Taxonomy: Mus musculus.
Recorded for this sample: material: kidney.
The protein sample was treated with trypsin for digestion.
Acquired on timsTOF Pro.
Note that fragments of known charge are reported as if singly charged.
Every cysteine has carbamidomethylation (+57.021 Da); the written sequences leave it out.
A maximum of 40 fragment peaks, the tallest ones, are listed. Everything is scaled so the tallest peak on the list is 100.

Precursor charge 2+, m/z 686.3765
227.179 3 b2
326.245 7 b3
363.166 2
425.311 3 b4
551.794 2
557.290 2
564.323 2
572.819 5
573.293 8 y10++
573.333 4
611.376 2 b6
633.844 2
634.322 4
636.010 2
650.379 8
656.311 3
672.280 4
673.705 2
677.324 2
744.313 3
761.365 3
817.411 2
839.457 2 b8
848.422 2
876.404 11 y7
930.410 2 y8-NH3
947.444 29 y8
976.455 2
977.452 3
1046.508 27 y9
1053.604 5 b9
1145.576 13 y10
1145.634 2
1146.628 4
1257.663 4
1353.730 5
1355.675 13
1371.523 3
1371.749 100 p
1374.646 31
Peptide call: ILVVADNNK[hydroxyisobutyryl]DGK
Chance of being right: 80%
Close rivals: ILVVADNNKDGK[hydroxyisobutyryl], 10%
Neutral mass: 1370.738 Da